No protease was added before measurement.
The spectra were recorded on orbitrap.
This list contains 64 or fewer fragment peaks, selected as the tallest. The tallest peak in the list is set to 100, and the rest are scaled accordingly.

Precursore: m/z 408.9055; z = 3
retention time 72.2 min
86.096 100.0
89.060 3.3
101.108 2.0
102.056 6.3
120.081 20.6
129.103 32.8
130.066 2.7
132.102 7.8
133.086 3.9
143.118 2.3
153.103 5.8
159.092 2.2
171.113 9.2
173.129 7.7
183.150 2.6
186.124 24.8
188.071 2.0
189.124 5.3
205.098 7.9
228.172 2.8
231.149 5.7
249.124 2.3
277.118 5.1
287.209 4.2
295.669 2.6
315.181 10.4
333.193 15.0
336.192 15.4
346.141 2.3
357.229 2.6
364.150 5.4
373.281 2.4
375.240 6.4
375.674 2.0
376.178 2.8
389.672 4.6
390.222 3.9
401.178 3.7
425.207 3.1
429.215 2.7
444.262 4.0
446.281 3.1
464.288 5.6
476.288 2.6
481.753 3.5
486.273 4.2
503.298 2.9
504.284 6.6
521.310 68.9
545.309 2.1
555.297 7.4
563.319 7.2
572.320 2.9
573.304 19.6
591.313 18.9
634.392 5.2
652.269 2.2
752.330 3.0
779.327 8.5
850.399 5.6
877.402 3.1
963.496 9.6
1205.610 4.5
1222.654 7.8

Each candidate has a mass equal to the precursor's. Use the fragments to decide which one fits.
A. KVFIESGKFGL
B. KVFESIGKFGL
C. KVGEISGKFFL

B (KVFESIGKFGL). How many b and y ions does each candidate match? 7 for A, 10 for B and 3 for C.

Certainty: 99%
Matched peaks:
imm L/I: 86.096
a1+: 101.108
imm E: 102.056
imm F: 120.081
y1+: 132.102
y2-H2O+: 171.113
internal-GK: 186.124
y2+: 189.124
internal-FG: 205.098
b2+: 228.172
internal-FE-CO: 249.124
internal-FE: 277.118
internal-GKF: 333.193
y3+: 336.192
internal-FES-H2O: 346.141
b3-H2O+: 357.229
internal-FES: 364.150
b3+: 375.240
y4+: 464.288
a4+: 476.288
b4-H2O+: 486.273
b4+: 504.284
y5+: 521.310
a5+: 563.319
b5-H2O+: 573.304
b5+: 591.313
y6+: 634.392